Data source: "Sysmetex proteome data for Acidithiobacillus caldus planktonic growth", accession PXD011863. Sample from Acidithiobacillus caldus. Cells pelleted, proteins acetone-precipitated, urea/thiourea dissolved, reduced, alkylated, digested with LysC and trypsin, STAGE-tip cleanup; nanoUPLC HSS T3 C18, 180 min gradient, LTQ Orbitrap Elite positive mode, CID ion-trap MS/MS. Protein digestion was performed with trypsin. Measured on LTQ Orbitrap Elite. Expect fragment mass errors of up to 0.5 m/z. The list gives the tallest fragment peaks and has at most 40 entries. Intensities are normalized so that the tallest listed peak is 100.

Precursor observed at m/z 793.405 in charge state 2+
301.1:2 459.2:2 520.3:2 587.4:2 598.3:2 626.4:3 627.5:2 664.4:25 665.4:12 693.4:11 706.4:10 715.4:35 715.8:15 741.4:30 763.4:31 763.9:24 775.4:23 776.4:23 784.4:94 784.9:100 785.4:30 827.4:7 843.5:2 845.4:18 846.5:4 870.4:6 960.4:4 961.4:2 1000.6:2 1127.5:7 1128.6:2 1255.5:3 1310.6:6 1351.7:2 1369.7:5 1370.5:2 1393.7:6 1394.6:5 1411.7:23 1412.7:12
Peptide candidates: {"AEVVARDEQEAGRR": 0.99}
Modifications: none | Share of listed intensity explained: 41% | Bonds covered: 7 of 13 | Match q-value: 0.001 | Protein's organism: Acidithiobacillus caldus | Measured neutral mass: 1584.795 Da
Fragment assignments: 459.2 -> y4; 626.4 -> b6; 693.4 -> y12++; 706.4 -> b13++; 741.4 -> b7; 784.4 -> precursor-H2O++; 827.4 -> y7-H2O; 845.4 -> y7; 846.5 -> y7 isotope; 870.4 -> b8; 960.4 -> y8; 961.4 -> y8 isotope; 1127.5 -> b10; 1128.6 -> b10 isotope; 1255.5 -> b12; 1393.7 -> b13-H2O; 1411.7 -> b13; 1412.7 -> b13 isotope